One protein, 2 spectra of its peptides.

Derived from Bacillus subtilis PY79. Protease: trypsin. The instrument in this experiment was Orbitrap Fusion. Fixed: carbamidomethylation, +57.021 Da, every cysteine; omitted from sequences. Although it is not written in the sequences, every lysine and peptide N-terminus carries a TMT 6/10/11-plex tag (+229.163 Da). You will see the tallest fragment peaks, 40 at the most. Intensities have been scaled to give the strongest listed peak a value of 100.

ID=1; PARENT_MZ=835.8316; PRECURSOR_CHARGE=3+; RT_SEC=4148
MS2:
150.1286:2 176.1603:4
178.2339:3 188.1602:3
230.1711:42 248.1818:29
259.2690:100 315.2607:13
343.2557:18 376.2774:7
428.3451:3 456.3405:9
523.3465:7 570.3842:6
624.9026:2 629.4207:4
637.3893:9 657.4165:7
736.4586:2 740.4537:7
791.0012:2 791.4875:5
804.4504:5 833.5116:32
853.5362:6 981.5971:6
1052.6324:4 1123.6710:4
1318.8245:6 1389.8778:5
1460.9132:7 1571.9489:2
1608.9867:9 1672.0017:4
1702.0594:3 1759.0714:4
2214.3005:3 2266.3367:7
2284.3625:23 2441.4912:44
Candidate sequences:
1. IINSM(ox)LQAAAGKPVNFK | confident
Peak assignments:
| m/z | ion |
|---|---|
| 376.2774 | y1 |
| 523.3465 | y2 |
| 637.3893 | y3 |
| 736.4586 | y4 |
| 833.5116 | y5 |
| 1318.8245 | y8 |
| 1389.8778 | y9 |
| 1460.9132 | y10 |
| 1702.0594 | y12 |
| 343.2557 | b1 |
| 456.3405 | b2 |
| 570.3842 | b3 |
| 657.4165 | b4 |
| 804.4504 | b5 |
| 1571.9489 | y11-NH3 |
| 740.4537 | b5-CH4SO |
| 853.5362 | b6-CH4SO |
| 981.5971 | b7-CH4SO |
| 1052.6324 | b8-CH4SO |
| 1123.6710 | b9-CH4SO |
| 1608.9867 | b12-CH4SO |
| 315.2607 | a1 |
| 428.3451 | a2 |
| 629.4207 | a4 |
| 230.1711 | cleaved tag |

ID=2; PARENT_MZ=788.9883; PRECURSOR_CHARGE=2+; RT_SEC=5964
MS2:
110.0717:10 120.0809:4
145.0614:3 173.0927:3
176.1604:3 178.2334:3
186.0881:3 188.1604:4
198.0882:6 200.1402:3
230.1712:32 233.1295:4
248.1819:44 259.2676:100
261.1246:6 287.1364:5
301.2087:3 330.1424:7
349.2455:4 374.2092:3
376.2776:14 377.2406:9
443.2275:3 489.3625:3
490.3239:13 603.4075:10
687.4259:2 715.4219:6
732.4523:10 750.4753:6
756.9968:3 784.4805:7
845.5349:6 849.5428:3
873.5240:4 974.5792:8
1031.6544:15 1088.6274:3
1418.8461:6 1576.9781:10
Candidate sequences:
1. FLIELENLK | confident
Peak assignments:
| m/z | ion |
|---|---|
| 376.2776 | y1 |
| 489.3625 | y2 |
| 377.2406 | b1 |
| 490.3239 | b2 |
| 603.4075 | b3 |
| 732.4523 | b4 |
| 845.5349 | b5 |
| 974.5792 | b6 |
| 1088.6274 | b7 |
| 715.4219 | y4-NH3 |
| 349.2455 | a1 |
| 1576.9781 | prec |
| 120.0809 | immonium F |
| 230.1712 | cleaved tag |

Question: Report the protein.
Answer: Global transcriptional regulator CodY (codY, P39779).

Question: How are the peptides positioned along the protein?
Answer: IINSMLQAAAGKPVNFK (9-25), FLIELENLK (249-257).

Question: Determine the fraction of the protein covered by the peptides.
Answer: Residue count: 26 covered of 259 total (10%).